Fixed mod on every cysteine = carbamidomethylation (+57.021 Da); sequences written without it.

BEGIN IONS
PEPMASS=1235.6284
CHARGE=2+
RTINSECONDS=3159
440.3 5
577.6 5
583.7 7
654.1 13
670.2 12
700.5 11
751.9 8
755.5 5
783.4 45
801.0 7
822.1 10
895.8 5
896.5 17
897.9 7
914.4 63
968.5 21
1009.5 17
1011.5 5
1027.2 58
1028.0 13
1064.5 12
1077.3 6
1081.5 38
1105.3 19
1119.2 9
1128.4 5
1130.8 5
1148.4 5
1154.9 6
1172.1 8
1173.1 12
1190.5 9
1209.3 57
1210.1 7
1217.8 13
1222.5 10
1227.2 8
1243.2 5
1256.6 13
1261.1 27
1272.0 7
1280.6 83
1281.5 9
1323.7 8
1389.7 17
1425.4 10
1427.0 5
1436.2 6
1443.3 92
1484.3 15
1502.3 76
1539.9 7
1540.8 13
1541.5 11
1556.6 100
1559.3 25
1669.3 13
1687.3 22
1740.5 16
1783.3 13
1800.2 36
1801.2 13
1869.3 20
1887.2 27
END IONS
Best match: TLEEQEAIIYAQLGQLSDAYSK (confidence 99%)
Modified residues: none | Molecular formula: C109H172N26O39 | Monoisotopic mass: 2469.2275 Da | Mass error: +6.0 ppm | Intensity explained: 60% | Bonds covered: 11 of 21 | Neutral mass: 2469.242 Da
Fragment matches: 1556.6 is y_14, 1443.3 is y_13, 1280.6 is y_12, 1502.3 is b_13, 914.4 is b_8, 1027.2 is b_9, 1209.3 is y_11, 783.4 is y_7, 1081.5 is y_10, 968.5 is y_9, 1389.7 is b_12, 1009.5 is b_9-H2O, 1740.5 is y_16, 1028.0 is b_9 13C, 670.2 is y_6, 1541.5 is b_14-H2O, 1425.4 is y_13-H2O, 1190.5 is b_10, 1281.5 is y_12 13C, 801.0 is b_7, 1128.4 is y_20++

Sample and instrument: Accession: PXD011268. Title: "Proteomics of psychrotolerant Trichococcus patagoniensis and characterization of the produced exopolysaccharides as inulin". In terms of species, the sample is from Trichococcus patagoniensis. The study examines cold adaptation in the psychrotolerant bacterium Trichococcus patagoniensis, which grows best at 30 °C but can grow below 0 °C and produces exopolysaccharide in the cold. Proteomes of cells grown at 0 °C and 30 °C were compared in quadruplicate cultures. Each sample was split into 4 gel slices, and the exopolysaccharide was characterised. Protein digestion was performed with trypsin. Mass spectrometer LTQ Orbitrap, fragmentation CID. MS2 resolution: low (0.5 m/z tolerance).